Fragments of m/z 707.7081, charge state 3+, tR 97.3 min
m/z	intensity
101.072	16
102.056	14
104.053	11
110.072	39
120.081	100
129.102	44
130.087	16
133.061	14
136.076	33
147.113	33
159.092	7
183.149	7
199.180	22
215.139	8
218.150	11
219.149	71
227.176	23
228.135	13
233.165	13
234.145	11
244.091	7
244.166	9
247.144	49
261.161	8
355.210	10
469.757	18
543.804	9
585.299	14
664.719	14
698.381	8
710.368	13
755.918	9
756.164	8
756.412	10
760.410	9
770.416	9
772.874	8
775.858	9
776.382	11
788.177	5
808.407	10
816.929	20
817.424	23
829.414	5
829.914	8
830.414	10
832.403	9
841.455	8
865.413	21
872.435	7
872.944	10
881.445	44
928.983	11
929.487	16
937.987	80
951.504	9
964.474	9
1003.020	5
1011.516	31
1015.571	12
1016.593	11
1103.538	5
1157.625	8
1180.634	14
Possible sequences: unknown
Precursor neutral mass: 2120.102 Da

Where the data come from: Sample species: Mus musculus. Proteolysis was carried out with trypsin. Spectra were recorded on Q Exactive HF using HCD fragmentation.